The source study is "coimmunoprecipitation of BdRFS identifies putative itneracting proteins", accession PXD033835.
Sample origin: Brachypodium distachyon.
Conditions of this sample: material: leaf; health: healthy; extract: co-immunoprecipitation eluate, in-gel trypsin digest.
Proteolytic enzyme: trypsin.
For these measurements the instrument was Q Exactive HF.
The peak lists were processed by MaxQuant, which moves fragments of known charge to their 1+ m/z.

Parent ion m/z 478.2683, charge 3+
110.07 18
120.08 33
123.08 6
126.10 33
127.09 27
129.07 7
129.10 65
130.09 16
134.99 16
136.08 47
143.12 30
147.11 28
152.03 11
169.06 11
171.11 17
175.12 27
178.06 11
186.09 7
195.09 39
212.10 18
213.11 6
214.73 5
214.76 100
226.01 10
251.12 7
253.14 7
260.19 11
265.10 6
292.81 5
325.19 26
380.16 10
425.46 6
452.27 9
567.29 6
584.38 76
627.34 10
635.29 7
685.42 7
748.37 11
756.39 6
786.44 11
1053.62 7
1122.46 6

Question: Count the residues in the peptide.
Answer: Peptide length = 14 residues.

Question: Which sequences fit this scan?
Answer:
  GQGHPTGLTPNLLK, probability 99%

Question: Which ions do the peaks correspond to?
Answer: 110.07 imm H, 129.10 y1-H2O, 130.09 y1-NH3, 147.11 y1, 169.06 b2-NH3, 186.09 b2, 260.19 y2, 325.19 int PNL, 380.16 b4, 584.38 y5, 635.29 b7, 685.42 y6, 748.37 b8, 1053.62 y10

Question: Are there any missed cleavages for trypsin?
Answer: There are none.

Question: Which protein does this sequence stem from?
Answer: RRM domain-containing protein (LOC100845610, I1I319), residues 36 to 49.

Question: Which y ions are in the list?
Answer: y1, y2, y5, y6 and y10.

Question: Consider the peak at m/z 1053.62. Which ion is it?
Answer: You are looking at y10 at m/z 1053.62, which corresponds to the last 10 residues (PTGLTPNLLK), charge 1+.